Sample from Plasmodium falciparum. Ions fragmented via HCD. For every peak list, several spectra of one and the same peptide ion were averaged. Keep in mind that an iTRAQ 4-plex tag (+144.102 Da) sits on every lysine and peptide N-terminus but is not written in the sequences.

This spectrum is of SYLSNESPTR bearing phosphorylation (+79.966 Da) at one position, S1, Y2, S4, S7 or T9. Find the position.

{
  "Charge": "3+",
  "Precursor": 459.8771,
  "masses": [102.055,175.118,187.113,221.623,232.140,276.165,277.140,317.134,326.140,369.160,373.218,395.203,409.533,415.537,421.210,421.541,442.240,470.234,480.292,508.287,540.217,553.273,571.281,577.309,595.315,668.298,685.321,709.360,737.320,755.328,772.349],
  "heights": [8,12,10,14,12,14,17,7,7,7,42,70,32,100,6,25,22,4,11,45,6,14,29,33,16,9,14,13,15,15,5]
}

The site of modification is S7; the peptide is SYLSNES(ph)PTR. Putting the modification on S7 matches y3++ at 187.113, y2+ at 276.165 and y3+ at 373.218; putting it on T9 does not. There is a fit between y4+ at 540.217, b4+ at 595.315 and b5+ at 709.360 and S7, and none between y4+ at 540.217, b4+ at 595.315 and b5+ at 709.360 and S4. It is S7, and not Y2, that fits b2+ at 395.203, b3+ at 508.287 and b4+ at 595.315.

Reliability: high, 99%
Matched peaks: b2+ = 395.203, b3+ = 508.287, y3+ = 373.218, b4-H2O+ = 577.309, y5-H3PO4+ = 571.281, y4-H3PO4+ = 442.240, b4+ = 595.315, y4-H3PO4++ = 221.623, y2+ = 276.165, y6-H3PO4+ = 685.321, b5+ = 709.360, y1+ = 175.118, b1+ = 232.140, a3+ = 480.292, y3++ = 187.113, E immonium = 102.055, y4+ = 540.217, y7-H3PO4+ = 772.349